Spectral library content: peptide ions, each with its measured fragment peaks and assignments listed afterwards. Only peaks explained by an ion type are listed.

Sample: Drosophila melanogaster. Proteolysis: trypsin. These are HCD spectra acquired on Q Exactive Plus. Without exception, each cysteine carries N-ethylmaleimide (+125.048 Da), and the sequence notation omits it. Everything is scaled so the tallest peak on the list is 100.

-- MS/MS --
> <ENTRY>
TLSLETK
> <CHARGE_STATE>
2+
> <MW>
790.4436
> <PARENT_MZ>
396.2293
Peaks
  60.045, 2% "immonium S"
  74.061, 15% "a1"
  84.045, 6% "immonium E-H2O"
  84.081, 21% "immonium K-NH3"
  86.097, 32% "immonium L/I"
  101.108, 2% "immonium K"
  102.055, 3% "immonium E"
  129.102, 18% "y1-H2O"
  130.087, 4% "y1-NH3"
  147.113, 9% "y1"
  173.129, 4% "LS-CO internal"
  187.144, 100% "a2"
  197.129, 2% "b2-H2O"
  201.124, 6% "LS internal"
  215.139, 21% "b2"
  230.150, 1% "y2-H2O"
  248.161, 17% "y2"
  330.165, 2% "SLE internal"
  359.193, 4% "y3-H2O"
  377.203, 4% "y3"
  387.227, 3% "precursor-H2O(2+)"
  431.214, 2% "SLET internal"
  490.286, 3% "y4"
  559.310, 2% "y5-H2O"
  577.320, 47% "y5"
  690.404, 3% "y6"
Confidence: 0.99

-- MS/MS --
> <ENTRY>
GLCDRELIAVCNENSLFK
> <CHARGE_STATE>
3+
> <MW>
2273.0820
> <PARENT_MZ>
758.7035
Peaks
  171.113, 8% "b2"
  185.129, 4% "IA internal"
  201.124, 7% "SL internal"
  294.181, 20% "y2"
  300.137, 6% "VC-CO internal"
  328.133, 4% "VC internal"
  343.107, 7% "CN internal"
  407.265, 6% "y3"
  456.716, 9% "b7(2+)"
  472.149, 5% "CNE internal"
  494.298, 10% "y4"
  513.259, 5% "b8(2+)"
  531.734, 6% "y8-NH3(2+)"
  540.245, 14% "y8(2+)"
  548.776, 7% "b9(2+)"
  608.340, 17% "y5"
  719.366, 4% "y6-H2O"
  737.383, 18% "y6"
  799.341, 16% "b6"
  834.396, 6% "y7-NH3"
  851.426, 52% "y7"
  884.430, 10% "a7"
  912.424, 63% "b7"
  938.466, 4% "y15(2+)"
  997.513, 13% "a8"
  1025.509, 49% "b8"
  1052.493, 14% "y16(2+)"
  1062.456, 12% "y8-NH3"
  1068.551, 12% "a9"
  1079.482, 100% "y8"
  1096.545, 82% "b9"
  1161.522, 5% "y9-NH3"
  1167.618, 9% "a10"
  1178.551, 32% "y9"
  1195.614, 31% "b10"
  1232.561, 4% "y10-NH3"
  1249.588, 34% "y10"
Confidence: 0.99

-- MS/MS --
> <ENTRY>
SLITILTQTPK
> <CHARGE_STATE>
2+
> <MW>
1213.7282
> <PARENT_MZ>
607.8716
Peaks
  84.045, 4% "immonium Q-NH3"
  84.081, 4% "immonium K-NH3"
  86.097, 100% "immonium L/I"
  101.071, 4% "immonium Q"
  129.102, 11% "y1-H2O"
  130.087, 3% "y1-NH3"
  147.113, 5% "y1"
  173.129, 45% "a2"
  187.144, 9% "IT-CO internal"
  197.129, 4% "IT-H2O internal"
  199.181, 18% "LI-CO internal"
  201.124, 52% "b2"
  215.139, 17% "IT internal"
  227.175, 10% "LI internal"
  244.166, 12% "y2"
  310.213, 6% "LIT-H2O internal"
  314.208, 9% "b3"
  328.223, 5% "LIT internal"
  345.213, 11% "y3"
  397.245, 19% "b4-H2O"
  415.255, 10% "b4"
  444.245, 3% "LTQT internal"
  473.272, 6% "y4"
  510.329, 8% "b5-H2O"
  574.320, 23% "y5"
  669.393, 6% "y6-H2O"
  687.404, 35% "y6"
  800.488, 24% "y7"
  883.523, 3% "y8-H2O"
  901.536, 50% "y8"
  1014.618, 14% "y9"
Confidence: 0.99

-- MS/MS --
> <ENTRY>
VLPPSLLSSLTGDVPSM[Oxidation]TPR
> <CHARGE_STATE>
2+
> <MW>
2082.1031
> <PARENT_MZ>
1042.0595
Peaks
  185.165, 2% "a2"
  213.160, 3% "b2"
  272.172, 2% "y2"
  282.145, 1% "PPS internal"
  373.220, 1% "y3"
  395.229, 3% "LPPS internal"
  508.313, 5% "PPSLL internal"
  595.346, 2% "PPSLLS internal"
  607.382, 3% "b6"
  640.342, 2% "y6-CH4SO"
  704.340, 11% "y6"
  720.467, 3% "b7"
  739.409, 1% "y7-CH4SO"
  803.408, 7% "y7"
  807.497, 1% "b8"
  903.984, 19% "y18-CH4SO(2+)"
  911.457, 1% "y9-CH4SO"
  918.427, 1% "y8"
  926.978, 5% "y18-H2O(2+)"
  935.983, 100% "y18(2+)"
  975.456, 5% "y9"
  1007.615, 1% "b10"
  1012.506, 2% "y10-CH4SO"
  1076.505, 7% "y10"
  1189.592, 2% "y11"
  1276.623, 3% "y12"
  1299.649, 2% "y13-CH4SO"
  1363.652, 7% "y13"
  1379.775, 1% "b14"
  1412.744, 1% "y14-CH4SO"
  1476.734, 4% "y14"
  1709.912, 1% "y17-CH4SO"
  1773.909, 3% "y17"
  1870.961, 1% "y18"
Confidence: 0.99